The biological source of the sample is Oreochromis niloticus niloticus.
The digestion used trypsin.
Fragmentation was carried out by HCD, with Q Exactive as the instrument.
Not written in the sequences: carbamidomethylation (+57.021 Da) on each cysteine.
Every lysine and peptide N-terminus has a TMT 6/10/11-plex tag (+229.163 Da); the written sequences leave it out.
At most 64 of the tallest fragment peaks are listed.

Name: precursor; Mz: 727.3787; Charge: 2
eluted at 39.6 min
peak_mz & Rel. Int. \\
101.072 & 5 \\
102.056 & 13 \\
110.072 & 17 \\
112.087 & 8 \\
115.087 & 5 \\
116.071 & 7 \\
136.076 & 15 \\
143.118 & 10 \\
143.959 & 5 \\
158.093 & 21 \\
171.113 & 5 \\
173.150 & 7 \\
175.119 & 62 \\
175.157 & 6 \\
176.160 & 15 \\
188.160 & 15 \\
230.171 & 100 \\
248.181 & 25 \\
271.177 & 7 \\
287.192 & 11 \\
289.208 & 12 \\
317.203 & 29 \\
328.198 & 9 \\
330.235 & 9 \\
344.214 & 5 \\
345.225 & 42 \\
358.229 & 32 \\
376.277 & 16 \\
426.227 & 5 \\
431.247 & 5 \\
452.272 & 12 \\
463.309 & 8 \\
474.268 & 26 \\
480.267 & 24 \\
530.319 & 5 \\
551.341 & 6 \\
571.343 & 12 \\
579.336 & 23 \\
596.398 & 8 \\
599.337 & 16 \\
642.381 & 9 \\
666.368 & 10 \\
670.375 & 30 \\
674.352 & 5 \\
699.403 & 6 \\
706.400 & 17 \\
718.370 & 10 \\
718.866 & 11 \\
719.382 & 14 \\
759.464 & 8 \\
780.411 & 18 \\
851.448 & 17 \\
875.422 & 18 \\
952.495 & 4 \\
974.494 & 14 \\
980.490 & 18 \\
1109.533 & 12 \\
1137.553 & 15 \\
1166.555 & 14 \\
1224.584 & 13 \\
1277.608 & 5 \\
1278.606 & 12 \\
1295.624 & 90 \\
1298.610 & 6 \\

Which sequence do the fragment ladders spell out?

At charge 2+, a precursor m/z of 727.3787 gives a neutral mass of 1452.743 Da.

y ions: C-terminus first, starting mass water plus a proton (19.018):
y1 175.119: +156.101 = R
y3 345.225: +170.106 = a mass that would fit A + V, or G + L/I
y4 474.268: +129.043 = E
y6 674.352: +200.084 = a mass that would fit A + E
y8 875.422: +201.070 = a mass that would fit N + S
y9 974.494: +99.072 = V
y10 1137.553: +163.059 = Y
From: last y ion; to: whole peptide (MH+); difference: 316.20 = S with the terminal +229.16

b ladder, read from the N-terminal end, beginning with a proton (1.007):
b1 317.203: +316.196 = S with the terminal +229.16
b2 480.267: +163.064 = Y
b3 579.336: +99.069 = V
b4 666.368: +87.032 = S
b5 780.411: +114.043 = N
b6 851.448: +71.037 = A
b7 980.490: +129.042 = E
b8 1109.533: +129.043 = E
b9 1166.555: +57.022 = G
Subtract the last b ion from the whole peptide (MH+, less water): 269.18 = a mass that would fit L/I + R

Given the precursor mass, the b ion at 1166.555 and the y ion at 175.119 break bonds that are 113.08 apart: L/I

The spectrum is assigned to SYVSNAEEGIR, calculated mass 1452.741 Da. The ladders do not distinguish L from I.

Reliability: 99%
Fragment assignments: 230.171 -> intact tag | 175.119 -> y1 | 345.225 -> y3 | 317.203 -> b1 | 474.268 -> y4 | 480.267 -> b2 | 579.336 -> b3 | 158.093 -> y1-NH3 | 980.490 -> b7 | 780.411 -> b5 | 875.422 -> y8 | 851.448 -> b6 | 136.076 -> Y immonium | 1137.553 -> y10 | 1166.555 -> b9 | 974.494 -> y9 | 102.056 -> E immonium | 289.208 -> a1 | 452.272 -> a2 | 1109.533 -> b8 | 718.866 -> p-NH3++ | 718.370 -> p-H2O++ | 143.118 -> int(GI-CO) | 666.368 -> b4 | 328.198 -> y3-NH3 | 112.087 -> R-NH3 immonium | 271.177 -> y2-NH3 | 551.341 -> a3 | 171.113 -> int(GI) | 674.352 -> y6 | 952.495 -> a7